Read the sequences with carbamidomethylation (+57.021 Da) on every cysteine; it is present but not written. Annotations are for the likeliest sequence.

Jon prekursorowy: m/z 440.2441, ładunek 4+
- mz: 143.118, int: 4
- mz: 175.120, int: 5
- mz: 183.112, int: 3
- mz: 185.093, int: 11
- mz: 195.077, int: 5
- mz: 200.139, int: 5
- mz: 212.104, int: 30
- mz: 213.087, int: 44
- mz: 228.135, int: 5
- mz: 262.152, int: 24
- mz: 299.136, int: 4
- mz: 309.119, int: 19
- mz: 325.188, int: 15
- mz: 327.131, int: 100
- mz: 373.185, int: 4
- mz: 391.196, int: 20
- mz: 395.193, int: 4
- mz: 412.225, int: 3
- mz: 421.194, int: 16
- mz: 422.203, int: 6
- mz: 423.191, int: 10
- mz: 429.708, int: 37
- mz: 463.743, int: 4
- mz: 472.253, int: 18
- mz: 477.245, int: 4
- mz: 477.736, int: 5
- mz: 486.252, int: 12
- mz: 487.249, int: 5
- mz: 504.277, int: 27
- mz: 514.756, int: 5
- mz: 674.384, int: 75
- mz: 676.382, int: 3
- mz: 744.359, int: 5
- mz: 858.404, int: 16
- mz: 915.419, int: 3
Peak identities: y1 +R at 175.120 | y2 +S at 262.152 | y3 +E at 391.196 | y4 +L at 504.277 | y6 +GL at 674.384 | b7 at 744.359 | b8 +N at 858.404 | b8 2+ at 429.708 | b9 2+ +L at 486.252 | y3-H2O at 373.185 | y4-NH3 at 487.249 | b8-NH3 2+ at 421.194 | b9-H2O 2+ at 477.245 | b9-NH3 2+ at 477.736 | NL-CO internal at 200.139 | NL internal at 228.135
Proposed peptide: RKGDTGENLIGLLESR
Est. probability: 0.99
Formula: C73H128N24O26; Calculated mass: 1756.9432 Da; Error: +2.3 ppm; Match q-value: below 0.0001; Protein: Small ribosomal subunit protein uS4 (rpsD, Q57DS5); Residues: 80-95; Organism: Brucella abortus; Precursor neutral mass: 1756.947 Da

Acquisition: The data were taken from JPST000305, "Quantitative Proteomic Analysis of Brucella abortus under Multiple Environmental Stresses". The sample was prepared from Brucella abortus. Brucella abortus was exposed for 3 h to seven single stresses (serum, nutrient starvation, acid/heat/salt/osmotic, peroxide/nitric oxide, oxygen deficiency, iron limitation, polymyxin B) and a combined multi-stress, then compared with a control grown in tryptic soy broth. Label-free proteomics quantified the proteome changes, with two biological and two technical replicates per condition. Cleaved with trypsin. Analysis was carried out on Q Exactive.